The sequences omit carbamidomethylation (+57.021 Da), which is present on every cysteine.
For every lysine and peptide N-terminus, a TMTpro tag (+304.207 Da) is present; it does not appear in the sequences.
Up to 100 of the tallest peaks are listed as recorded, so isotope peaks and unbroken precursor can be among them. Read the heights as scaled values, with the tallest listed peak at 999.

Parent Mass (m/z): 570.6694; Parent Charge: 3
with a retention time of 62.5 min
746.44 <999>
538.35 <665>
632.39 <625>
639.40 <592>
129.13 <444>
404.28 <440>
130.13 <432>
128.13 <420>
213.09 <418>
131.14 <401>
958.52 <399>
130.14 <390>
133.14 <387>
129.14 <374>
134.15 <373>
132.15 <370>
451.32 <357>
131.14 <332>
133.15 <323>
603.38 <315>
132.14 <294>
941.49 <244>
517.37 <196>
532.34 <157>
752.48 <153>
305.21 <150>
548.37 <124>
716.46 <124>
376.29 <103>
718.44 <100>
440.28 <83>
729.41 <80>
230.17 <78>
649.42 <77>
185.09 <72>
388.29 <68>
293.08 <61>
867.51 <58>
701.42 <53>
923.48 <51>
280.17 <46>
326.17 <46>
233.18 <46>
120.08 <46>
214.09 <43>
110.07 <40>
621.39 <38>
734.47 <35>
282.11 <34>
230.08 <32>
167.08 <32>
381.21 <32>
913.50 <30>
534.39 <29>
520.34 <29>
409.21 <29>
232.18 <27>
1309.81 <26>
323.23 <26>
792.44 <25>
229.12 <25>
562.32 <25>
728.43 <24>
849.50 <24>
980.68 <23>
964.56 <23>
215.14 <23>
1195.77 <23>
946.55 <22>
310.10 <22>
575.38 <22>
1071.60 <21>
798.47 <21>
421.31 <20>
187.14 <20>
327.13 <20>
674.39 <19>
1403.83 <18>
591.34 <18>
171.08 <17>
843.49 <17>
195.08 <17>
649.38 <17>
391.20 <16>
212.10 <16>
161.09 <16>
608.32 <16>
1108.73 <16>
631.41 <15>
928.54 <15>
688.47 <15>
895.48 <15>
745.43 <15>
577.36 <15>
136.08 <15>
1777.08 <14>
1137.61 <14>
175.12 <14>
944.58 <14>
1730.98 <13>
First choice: VLDNPDLTSK (prob. 99%)
Chemical formula: C63[13C]14H130N14[15N]4O24 | Monoisotopic mass: 1708.9856 Da | Precursor error: +0.4 ppm | Bonds covered: 9 of 9 | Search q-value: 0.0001 | Taxon: Rattus norvegicus | Observed mass: 1708.986 Da
Annotated peaks: 128.13 is reporter ion | 129.13 is reporter ion | 129.14 is reporter ion | 130.13 is reporter ion | 130.14 is reporter ion | 131.14 is reporter ion | 131.14 is reporter ion | 132.14 is reporter ion | 132.15 is reporter ion | 133.14 is reporter ion | 133.15 is reporter ion | 134.15 is reporter ion | 185.09 is internal PD-CO | 187.14 is internal LT-CO | 212.10 is internal NP | 213.09 is internal PD | 214.09 is internal PD iso1 | 215.14 is internal LT | 229.12 is internal LD | 230.08 is internal DN | 305.21 is intact tag | 326.17 is internal PDL | 327.13 is internal DNP | 376.29 is a1 | 404.28 is b1 | 451.32 is y1 | 517.37 is b2 | 520.34 is y2-H2O | 538.35 is y2 | 621.39 is y3-H2O | 632.39 is b3 | 639.40 is y3 | 718.44 is a4 | 728.43 is b4-H2O | 729.41 is b4-NH3 | 734.47 is y4-H2O | 746.44 is b4 | 752.48 is y4 | 843.49 is b5 | 849.50 is y5-H2O | 867.51 is y5 | 941.49 is b6-NH3 | 946.55 is y6-H2O | 958.52 is b6 | 964.56 is y6 | 1071.60 is b7

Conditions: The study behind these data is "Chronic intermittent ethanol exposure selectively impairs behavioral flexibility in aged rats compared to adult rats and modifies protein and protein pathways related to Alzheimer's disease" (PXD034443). The sample originates from Rattus norvegicus. Recorded for this sample: material: hippocampus; time: aged (70 weeks old at start); tmt mix: ethanol gavage and water gavage rats; fraction: 3. Proteins were cut into peptides with trypsin. Acquisition instrument: Q Exactive HF.